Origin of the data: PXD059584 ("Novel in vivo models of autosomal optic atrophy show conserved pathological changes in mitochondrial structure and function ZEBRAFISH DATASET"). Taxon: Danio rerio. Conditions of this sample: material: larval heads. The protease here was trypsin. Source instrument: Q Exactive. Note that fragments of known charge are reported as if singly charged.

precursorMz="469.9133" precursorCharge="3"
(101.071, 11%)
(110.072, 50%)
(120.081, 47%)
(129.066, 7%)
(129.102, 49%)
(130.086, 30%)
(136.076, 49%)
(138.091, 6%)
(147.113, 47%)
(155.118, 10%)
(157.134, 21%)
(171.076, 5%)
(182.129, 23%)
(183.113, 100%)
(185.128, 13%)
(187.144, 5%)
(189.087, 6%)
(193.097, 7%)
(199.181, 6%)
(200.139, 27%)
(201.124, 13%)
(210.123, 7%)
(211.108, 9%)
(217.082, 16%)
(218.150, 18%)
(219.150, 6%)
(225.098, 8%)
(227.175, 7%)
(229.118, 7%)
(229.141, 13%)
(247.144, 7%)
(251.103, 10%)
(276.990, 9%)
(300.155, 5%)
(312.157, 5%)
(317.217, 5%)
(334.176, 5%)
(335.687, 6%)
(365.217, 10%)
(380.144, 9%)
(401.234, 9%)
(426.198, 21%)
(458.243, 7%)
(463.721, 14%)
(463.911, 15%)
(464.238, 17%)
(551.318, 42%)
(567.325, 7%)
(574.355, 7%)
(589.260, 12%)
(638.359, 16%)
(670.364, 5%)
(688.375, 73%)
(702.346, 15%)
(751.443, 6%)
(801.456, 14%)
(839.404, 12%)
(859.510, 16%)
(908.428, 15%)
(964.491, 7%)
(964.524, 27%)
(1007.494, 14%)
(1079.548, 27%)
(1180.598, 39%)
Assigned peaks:
y1 +K 147.11
y2 +A 218.15
y3 +F 365.22
y3^2 183.11
y5 +SV 551.32
y6 +H 688.38
y7 +L 801.46
y7^2 401.23
y8 +Y 964.52
y9 +D 1079.55
y10 +T 1180.60
y1-18 129.10
y1-17 130.09
y2-17 201.12
y6-18 670.36
y6-18^2 335.69
b2-18 210.12
b2-17 211.11
b3-17 312.16
b4-18 426.20
b5-18 589.26
b6-18 702.35
b7-18 839.40
b8-18^2 463.72
a1 101.07
a2 200.14
precursor-18^3 463.91
precursor-17^3 464.24
internal TD-28 189.09
internal TD 217.08
internal VF-28 219.15
internal HS 225.10
internal VF 247.14
internal SVF 334.18
internal TDY 380.14
Imm-H 110.07
Imm-F 120.08
Imm-Y 136.08
Top candidate: QVTDYLHSVFAK
Match probability: 99%
PTMs: none | Elemental formula: C65H98N16O19 | Error: -1.0 ppm | Matched intensity: 78% | Bond coverage: 9 of 11 | Source protein: Uncharacterized protein LOC619255 precursor (cndp1, A0A8M1P6T9) | Position in protein: 371-382 | Order not fixed by the main ion series: Q1-V2, S8-V9